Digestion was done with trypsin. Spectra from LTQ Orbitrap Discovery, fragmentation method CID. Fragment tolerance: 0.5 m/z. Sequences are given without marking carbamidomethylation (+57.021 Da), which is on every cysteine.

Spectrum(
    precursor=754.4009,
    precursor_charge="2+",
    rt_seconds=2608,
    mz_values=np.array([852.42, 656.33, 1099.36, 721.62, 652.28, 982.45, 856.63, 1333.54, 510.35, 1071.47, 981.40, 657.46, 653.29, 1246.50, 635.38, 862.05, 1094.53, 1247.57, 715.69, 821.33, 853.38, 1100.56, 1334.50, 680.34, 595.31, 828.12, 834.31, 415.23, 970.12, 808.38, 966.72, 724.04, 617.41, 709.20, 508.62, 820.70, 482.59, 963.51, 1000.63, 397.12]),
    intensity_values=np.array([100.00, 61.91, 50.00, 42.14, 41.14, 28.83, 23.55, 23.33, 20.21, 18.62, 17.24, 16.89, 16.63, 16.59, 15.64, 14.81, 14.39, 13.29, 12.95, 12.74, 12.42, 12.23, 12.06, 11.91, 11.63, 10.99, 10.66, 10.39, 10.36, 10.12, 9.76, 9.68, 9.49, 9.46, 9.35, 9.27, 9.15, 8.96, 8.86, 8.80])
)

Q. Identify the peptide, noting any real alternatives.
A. [+42.0106]-AGSRLETVGSVFSR (99%)

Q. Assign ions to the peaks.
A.
595.31,y5+
652.28,y6+
852.42,y8+
981.40,y9+
1094.53,y10+
656.33,b6+
1099.36,b11+
1246.50,b12+
1333.54,b13+
397.12,b4-NH3+
510.35,b5-NH3+
982.45,b10-H2O+
653.29,y6+ M+1
657.46,b6+ M+1
853.38,y8+ M+1
1100.56,b11+ M+1
1247.57,b12+ M+1
1334.50,b13+ M+1

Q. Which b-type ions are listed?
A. b6, b11, b12 and b13.

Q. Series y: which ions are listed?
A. y5, y6, y8, y9 and y10.

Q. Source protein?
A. Small ribosomal subunit protein mS23 (Mrps23, Q8VE22), residues 2 to 15.